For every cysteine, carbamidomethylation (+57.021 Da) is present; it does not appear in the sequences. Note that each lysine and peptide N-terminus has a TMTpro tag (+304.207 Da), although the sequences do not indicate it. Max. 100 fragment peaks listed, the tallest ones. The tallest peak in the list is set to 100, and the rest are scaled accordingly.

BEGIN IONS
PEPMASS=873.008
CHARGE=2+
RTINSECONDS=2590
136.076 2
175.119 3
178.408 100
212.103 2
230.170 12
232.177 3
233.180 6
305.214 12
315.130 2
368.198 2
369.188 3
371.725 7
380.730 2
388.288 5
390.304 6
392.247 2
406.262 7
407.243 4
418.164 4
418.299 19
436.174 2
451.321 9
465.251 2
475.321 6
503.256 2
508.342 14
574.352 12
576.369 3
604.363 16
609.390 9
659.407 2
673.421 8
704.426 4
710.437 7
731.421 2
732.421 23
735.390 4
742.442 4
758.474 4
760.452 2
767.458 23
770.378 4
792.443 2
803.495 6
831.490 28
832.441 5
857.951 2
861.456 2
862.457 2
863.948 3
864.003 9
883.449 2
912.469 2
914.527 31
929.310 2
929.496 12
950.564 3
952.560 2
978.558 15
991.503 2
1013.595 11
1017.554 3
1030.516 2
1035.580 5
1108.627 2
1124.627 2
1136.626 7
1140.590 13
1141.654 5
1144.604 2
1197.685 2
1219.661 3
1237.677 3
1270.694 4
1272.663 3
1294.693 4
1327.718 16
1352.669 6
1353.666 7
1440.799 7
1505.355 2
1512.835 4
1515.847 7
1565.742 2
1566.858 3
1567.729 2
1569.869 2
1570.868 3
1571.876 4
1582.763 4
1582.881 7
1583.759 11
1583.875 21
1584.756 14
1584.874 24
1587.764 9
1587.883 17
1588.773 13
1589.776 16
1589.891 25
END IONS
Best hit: LGEQVFGTTGK
Match confidence: almost certain, 99%
Chemical formula: C66[13C]14H131N15[15N]4O23; Calculated monoisotopic mass: 1744.0016 Da; Matched intensity: 39%; Source protein: Sodium-coupled neutral amino acid symporter 1 (SLC38A1, Q9H2H9); Order not fixed by the main ion series: none
Marked peaks: y6 914.53 | b5 831.49 | y5 767.46 | b4 732.42 | b1 418.30 | y10 1327.72 | b3 604.36 | b6 978.56 | y2 508.34 | cleaved tag 305.21 | y7 1013.60 | y3 609.39 | precursor-18^2 864.00 | y1 451.32 | y4 710.44 | b8 1136.63 | a5 803.50 | b2 475.32 | a1 390.30 | y8 1141.65 | b7 1035.58 | y9 1270.69 | a4 704.43 | b10 1294.69 | b9 1237.68 | a6 950.56 | b9-18 1219.66 | a3 576.37 | y8-17 1124.63 | a8 1108.63 | internal GEQ 315.13

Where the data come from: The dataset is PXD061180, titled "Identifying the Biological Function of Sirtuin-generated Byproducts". Organism(s): Homo sapiens. The digesting enzyme was trypsin. For these measurements the instrument was Orbitrap Fusion Lumos and fragmentation was done by HCD.